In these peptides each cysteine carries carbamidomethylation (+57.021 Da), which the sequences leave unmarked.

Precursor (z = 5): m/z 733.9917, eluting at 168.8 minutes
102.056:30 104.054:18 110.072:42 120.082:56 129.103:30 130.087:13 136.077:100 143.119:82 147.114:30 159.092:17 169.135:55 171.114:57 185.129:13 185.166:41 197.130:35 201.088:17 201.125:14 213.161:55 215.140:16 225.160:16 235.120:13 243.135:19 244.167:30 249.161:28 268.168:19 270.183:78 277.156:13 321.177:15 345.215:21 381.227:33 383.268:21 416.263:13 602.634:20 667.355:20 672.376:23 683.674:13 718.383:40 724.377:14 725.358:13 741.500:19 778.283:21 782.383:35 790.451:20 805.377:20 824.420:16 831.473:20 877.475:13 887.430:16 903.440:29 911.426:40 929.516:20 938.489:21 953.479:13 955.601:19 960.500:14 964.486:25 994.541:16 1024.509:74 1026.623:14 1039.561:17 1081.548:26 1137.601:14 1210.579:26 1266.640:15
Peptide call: GIVLVPVAFTSDHIETLHELDIEILEDATNPHK
Est. probability: 90%
Error: +6.3 ppm
Explained intensity: 40%
Bond coverage: 11 of 32
Protein match: Ferrochelatase (HEM15, Q59U72)
Protein positions: 292-324
Taxon: Candida albicans
Observed mass: 3664.922 Da
Interpreted peaks:
* 143.119 = a2
* 270.183 = b3
* 1024.509 = y9
* 171.114 = b2
* 120.082 = imm. F
* 110.072 = imm. H
* 911.426 = y8
* 782.383 = y7
* 381.227 = y3
* 147.114 = y1
* 129.103 = y1-18
* 102.056 = imm. E
* 383.268 = b4
* 667.355 = y6
* 268.168 = internal PVA
* 1266.640 = y11
* 1137.601 = y10
* 130.087 = y1-17

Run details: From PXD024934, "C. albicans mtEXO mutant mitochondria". Organism of origin: Candida albicans. Sample conditions: material: isolated mitochondria; extract: FASP trypsin digest. The peptides come from proteins digested with trypsin. Tandem mass spectra were obtained on LTQ Orbitrap Elite by means of HCD fragmentation.